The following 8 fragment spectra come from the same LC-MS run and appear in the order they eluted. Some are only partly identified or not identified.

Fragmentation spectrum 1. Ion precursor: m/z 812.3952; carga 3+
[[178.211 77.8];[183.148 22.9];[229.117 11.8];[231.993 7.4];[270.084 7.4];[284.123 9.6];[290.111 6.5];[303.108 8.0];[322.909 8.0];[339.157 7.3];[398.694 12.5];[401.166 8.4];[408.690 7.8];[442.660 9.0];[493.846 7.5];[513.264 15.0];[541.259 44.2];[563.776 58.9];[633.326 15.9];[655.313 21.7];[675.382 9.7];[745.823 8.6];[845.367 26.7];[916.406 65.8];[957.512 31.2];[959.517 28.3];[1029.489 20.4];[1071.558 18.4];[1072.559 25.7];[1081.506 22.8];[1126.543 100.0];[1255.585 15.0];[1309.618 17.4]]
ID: PAKTDPADLGDVEPLAD[-18.0106]DTASQAR (unlikely, 20%); or PAKTDPADLGDVEPLADD[-18.0106]TASQAR (unlikely, 20%); or other (possible, 60%)
Peak assignments, taking the likeliest candidate: 633.326 y6, 845.367 y8 +D[-18.0106]D, 916.406 y9 +A, 1029.489 y10 +L, 1126.543 y11 +P, 563.776 y11²⁺, 1255.585 y12 +E, 513.264 b5, 398.694 b8²⁺ +PAD, 1081.506 b11 +LGD, 541.259 b11²⁺, 1309.618 b13 +VE, 655.313 b13²⁺, 229.117 internal-DL, 284.123 internal-DPA, 401.166 internal-DLGD

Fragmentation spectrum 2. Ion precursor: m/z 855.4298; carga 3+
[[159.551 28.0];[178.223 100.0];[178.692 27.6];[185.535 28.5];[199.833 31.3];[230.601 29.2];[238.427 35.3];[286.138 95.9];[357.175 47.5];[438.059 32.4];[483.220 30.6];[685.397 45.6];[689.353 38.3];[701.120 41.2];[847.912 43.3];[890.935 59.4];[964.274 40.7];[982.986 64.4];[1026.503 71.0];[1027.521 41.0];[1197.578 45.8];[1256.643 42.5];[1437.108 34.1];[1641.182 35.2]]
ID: AVDAGVSAISVSN[+0.9840]HGGNNLDGTPAAIR (unlikely, 35%); or AVDAGVSAISVSNHGGNN[+0.9840]LDGTPAAIR (unlikely, 25%); or AVDAGVSAISVSNHGGN[+0.9840]NLDGTPAAIR (unlikely, 25%); or other (unlikely, 15%)
Peak assignments, taking the likeliest candidate: 685.397 y7, 890.935 y18²⁺, 982.986 y20²⁺ +AI, 1026.503 y21²⁺ +S, 1197.578 y25²⁺, 286.138 b3 +AVD, 357.175 b4 +A

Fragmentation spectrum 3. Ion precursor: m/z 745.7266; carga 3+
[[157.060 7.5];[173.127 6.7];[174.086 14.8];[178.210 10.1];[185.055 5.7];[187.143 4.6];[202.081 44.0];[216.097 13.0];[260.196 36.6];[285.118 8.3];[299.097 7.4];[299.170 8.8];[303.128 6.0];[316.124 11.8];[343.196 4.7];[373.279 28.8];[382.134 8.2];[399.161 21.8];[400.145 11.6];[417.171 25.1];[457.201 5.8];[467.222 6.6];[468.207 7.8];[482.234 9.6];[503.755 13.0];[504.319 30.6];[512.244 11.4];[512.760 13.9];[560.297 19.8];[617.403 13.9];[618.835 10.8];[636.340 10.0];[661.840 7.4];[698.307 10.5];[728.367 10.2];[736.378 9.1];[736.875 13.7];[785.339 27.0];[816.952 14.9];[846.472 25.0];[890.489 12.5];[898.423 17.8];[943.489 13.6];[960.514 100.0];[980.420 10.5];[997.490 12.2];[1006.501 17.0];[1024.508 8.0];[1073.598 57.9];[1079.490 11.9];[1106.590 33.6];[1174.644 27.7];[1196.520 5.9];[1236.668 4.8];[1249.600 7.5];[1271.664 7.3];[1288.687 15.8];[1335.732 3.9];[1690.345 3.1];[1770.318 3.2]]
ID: RPALNNDAATIVVLSTDGYSR with an M+2 precursor (probable, 90%)
Peak assignments: 482.234 y4, 698.307 y6 +TD, 785.339 y7 +S, 898.423 y8 +L, 997.490 y9 +V, 1024.508 b10, 512.760 b10²⁺, 1236.668 b12 +IV, 618.835 b12²⁺, 1335.732 b13 +V, 1006.501 b10-H2O, 503.755 b10-H2O²⁺, 560.297 b11-H2O²⁺

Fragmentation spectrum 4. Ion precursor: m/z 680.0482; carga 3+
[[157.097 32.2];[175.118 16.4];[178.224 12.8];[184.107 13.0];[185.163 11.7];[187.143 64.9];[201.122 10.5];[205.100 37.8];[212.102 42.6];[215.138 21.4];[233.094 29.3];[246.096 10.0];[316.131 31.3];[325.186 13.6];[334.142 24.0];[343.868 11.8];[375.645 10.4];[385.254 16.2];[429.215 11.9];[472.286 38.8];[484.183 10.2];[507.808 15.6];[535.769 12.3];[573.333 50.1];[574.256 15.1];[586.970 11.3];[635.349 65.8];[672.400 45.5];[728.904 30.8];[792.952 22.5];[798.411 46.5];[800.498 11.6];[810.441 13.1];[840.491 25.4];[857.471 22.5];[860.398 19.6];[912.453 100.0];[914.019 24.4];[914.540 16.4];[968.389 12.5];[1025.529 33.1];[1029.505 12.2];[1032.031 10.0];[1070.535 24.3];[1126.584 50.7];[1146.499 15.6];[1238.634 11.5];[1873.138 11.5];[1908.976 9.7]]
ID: [+26.0157]-ANLEKLASGDVNKVAEVVR (likely, 80%); or other (unlikely, 20%)
Peak assignments: 175.118 y1 +R, 573.333 y5, 672.400 y6 +V, 800.498 y7 +K, 914.540 y8 +N, 728.904 y14²⁺, 792.952 y15²⁺ +K, 857.471 y16²⁺ +E, 914.019 y17²⁺ +L, 212.102 b2 +[+26.0157]-AN, 325.186 b3 +L, 1025.529 b10, 1238.634 b12 +VN, 184.107 a2

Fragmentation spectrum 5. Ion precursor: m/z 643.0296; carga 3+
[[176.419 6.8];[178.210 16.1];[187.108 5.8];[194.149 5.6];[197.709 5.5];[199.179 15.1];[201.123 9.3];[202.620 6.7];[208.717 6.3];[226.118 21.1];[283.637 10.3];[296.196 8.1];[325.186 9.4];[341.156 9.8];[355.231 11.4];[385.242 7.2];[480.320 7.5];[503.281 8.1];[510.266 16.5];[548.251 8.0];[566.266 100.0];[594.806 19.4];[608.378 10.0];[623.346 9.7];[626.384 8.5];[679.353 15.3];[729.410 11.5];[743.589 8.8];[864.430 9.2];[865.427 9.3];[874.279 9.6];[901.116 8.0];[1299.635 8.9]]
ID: ILQTVALPQVNALPQQGH (probable, 90%)
Peak assignments: 341.156 y3 +QGH, 566.266 y5 +PQ, 283.637 y5²⁺, 679.353 y6 +L, 864.430 y8 +NA, 594.806 y11²⁺ +PQV, 355.231 b3 +ILQ, 626.384 b6 +TVA, 608.378 b6-H2O, 199.179 a2, 201.123 internal-TV, 226.118 internal-PQ, 325.186 internal-PQV, 385.242 internal-TVAL, 510.266 internal-PQVNA, 623.346 internal-PQVNAL, 865.427 y8 M+1

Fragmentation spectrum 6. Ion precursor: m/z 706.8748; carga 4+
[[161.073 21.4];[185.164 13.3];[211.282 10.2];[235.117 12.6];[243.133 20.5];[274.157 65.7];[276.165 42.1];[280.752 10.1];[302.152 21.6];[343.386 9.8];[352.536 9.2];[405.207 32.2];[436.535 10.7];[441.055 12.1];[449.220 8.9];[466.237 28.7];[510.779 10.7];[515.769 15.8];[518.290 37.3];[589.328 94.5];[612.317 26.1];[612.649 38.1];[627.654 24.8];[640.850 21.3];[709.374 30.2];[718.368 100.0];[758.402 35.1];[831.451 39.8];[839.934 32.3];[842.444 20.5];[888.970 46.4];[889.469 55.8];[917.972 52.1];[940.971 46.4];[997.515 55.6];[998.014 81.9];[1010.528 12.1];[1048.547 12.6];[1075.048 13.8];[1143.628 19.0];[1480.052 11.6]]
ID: [+57.0215]-MIFKVGDTVVYPHHGAALIEAIETR (possible, 60%); or M[+57.0215]IFKVGDTVVYPHHGAALIEAIETR (unlikely, 10%); or other (unlikely, 30%)
Peak assignments, taking the likeliest candidate: 276.165 y2 +TR, 405.207 y3 +E, 518.290 y4 +I, 589.328 y5 +A, 718.368 y6 +E, 831.451 y7 +I, 1143.628 y11, 640.850 y12²⁺ +H, 709.374 y13²⁺ +H, 888.970 y16²⁺ +VYP, 1075.048 y20²⁺, 302.152 b2 +[+57.0215]-MI, 449.220 b3 +F, 1048.547 b9, 940.971 b17²⁺, 627.654 b17³⁺, 997.515 b18²⁺ +L, 466.237 b8-H2O²⁺, 515.769 b9-H2O²⁺, 161.073 a1, 274.157 a2, 235.117 internal-PH, 243.133 internal-IE, 889.469 y16²⁺ M+1, 998.014 b18²⁺ M+1

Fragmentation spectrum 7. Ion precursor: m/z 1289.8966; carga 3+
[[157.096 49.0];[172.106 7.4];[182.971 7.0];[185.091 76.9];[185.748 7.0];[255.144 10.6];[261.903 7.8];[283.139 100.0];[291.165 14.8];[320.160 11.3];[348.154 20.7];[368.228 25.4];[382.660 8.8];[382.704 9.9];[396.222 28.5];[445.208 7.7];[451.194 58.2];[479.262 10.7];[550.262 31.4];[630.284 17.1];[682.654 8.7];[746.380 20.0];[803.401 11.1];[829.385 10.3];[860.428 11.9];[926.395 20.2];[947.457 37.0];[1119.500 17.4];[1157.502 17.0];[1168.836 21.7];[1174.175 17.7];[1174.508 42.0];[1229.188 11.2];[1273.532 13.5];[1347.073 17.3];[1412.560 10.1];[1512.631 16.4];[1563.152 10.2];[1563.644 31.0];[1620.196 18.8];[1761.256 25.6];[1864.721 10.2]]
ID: [+26.0157]-SAYPGQITSNMFC[+57.0215]AGYLEGGKDSC[+57.0215]QGDSGGPVVC[+57.0215]SGK (possible, 40%); or other (possible, 60%)
Peak assignments: 291.165 y3 +SGK, 451.194 y4 +C[+57.0215], 550.262 y5 +V, 746.380 y7 +PV, 803.401 y8 +G, 860.428 y9 +G, 947.457 y10 +S, 1119.500 y12 +GD, 926.395 y19²⁺, 1157.502 y23²⁺, 1512.631 y29²⁺, 1563.152 y30²⁺ +T, 1174.175 y34³⁺, 185.091 b2 +[+26.0157]-SA, 348.154 b3 +Y, 445.208 b4 +P, 630.284 b6 +GQ, 157.096 a2, 320.160 a3, 283.139 internal-PGQ, 396.222 internal-PGQI, 1174.508 y34³⁺ M+1, 1563.644 y30²⁺ M+1

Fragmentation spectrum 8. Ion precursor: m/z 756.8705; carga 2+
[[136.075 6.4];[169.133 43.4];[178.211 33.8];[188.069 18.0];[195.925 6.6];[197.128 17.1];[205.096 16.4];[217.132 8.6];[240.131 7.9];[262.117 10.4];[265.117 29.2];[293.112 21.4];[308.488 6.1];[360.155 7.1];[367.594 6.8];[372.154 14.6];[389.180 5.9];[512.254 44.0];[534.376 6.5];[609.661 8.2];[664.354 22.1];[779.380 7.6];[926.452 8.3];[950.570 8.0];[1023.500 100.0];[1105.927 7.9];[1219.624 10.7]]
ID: EYPVPFDVGWFR with an M+1 precursor (probable, 90%)
Peak assignments: 664.354 y5, 779.380 y6 +D, 926.452 y7 +F, 1023.500 y8 +P, 512.254 y8²⁺, 1219.624 y10 +PV, 293.112 b2 +EY, 372.154 b3-H2O, 265.117 a2, 169.133 internal-PV-CO, 197.128 internal-PV, 360.155 internal-PFD, 136.075 Imm-Y

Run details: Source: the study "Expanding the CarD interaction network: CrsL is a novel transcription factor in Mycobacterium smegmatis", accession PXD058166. Species: Mycolicibacterium smegmatis. Sample conditions: material: cells; genotype: CarD-FLAG; treatment: anhydrotetracycline induction; dose: 1 ng/mL anhydrotetracycline; time: stationary phase (24 h); medium: Middlebrook 7H9 with 0.2% glycerol and 0.05% Tween 80; extract: anti-FLAG immunoprecipitation eluate. The protease here was trypsin. Tandem mass spectra were obtained on Orbitrap Fusion Lumos by means of HCD fragmentation.